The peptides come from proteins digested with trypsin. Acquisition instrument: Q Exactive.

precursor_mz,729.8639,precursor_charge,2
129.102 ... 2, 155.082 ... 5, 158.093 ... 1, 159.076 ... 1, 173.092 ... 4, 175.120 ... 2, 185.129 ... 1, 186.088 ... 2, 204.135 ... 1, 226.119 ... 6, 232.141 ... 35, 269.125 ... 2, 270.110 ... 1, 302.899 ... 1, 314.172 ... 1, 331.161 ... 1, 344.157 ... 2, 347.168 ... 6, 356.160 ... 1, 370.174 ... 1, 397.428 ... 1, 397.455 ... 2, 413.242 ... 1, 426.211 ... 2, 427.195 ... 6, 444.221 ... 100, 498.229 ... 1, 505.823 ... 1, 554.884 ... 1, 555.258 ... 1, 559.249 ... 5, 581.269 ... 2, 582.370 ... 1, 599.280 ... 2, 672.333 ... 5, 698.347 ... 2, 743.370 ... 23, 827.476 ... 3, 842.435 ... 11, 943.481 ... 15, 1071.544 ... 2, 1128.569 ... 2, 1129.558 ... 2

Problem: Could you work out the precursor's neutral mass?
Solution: Applying (m/z − 1.00728) × 2 yields 1457.713 Da.

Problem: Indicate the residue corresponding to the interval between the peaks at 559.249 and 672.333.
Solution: A residue mass of 113.084, that of leucine or isoleucine (L/I), matches the observed gap of 113.084.

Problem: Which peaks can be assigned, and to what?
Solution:
* 444.221 = y4+
* 232.141 = y2+
* 743.370 = y7+
* 943.481 = y9+
* 842.435 = y8+
* 427.195 = y4-NH3+
* 226.119 = b3-H2O+
* 347.168 = y3+
* 559.249 = y5+
* 155.082 = b2-H2O+
* 672.333 = y6+
* 173.092 = b2+
* 1128.569 = y11+
* 426.211 = y4-H2O+
* 344.157 = int. ASGQ
* 1071.544 = y10+
* 599.280 = b7-H2O+
* 186.088 = int. GQ
* 698.347 = b8-H2O+
* 175.120 = y1+
* 159.076 = int. AS
* 185.129 = int. AI
* 331.161 = b4+
* 370.174 = b5-H2O+
* 270.110 = int. PN[+0.9840]G
* 498.229 = b6-H2O+
* 158.093 = y1-NH3+

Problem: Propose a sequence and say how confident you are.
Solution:
1) ATASGQTVAIDPN[+0.9840]GR: 0.99